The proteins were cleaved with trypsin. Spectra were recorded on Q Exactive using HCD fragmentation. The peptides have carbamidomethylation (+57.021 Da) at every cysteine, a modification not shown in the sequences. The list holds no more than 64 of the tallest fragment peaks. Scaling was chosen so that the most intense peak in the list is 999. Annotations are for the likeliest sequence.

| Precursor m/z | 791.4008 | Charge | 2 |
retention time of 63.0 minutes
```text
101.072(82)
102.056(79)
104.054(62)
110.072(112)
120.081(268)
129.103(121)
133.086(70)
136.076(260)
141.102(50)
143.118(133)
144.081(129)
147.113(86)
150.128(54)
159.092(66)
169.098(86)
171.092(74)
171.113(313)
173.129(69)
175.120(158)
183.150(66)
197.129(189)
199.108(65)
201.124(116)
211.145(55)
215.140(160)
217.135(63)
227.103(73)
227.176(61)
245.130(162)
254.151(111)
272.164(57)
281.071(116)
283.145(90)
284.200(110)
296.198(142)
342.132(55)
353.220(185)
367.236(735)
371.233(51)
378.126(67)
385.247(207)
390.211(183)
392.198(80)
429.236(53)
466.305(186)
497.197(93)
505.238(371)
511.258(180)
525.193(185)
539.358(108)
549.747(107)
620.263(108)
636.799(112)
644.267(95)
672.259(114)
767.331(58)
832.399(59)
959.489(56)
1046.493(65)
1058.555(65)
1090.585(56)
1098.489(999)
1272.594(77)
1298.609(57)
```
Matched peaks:
175.120	y1 +R
390.211	y3 +SQ
505.238	y4 +D
620.263	y5 +D
767.331	y6 +F
1098.489	y9 +PAY
549.747	y9 2+
1298.609	y11 +TV
171.113	b2 +AV
284.200	b3 +I
385.247	b4 +T
367.236	b4-H2O
466.305	b5-H2O
143.118	a2
141.102	internal PA-CO
169.098	internal PA
173.129	internal TV-CO
197.129	internal VP
201.124	internal TV
215.140	internal IT
101.072	imm. Q
120.081	imm. F
136.076	imm. Y
Best candidate: AVITVPAYFDDSQR (99%)
Modified residues: none
Matched intensity: 58%
Cleavages seen: 9 of 13
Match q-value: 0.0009
Observed mass: 1580.787 Da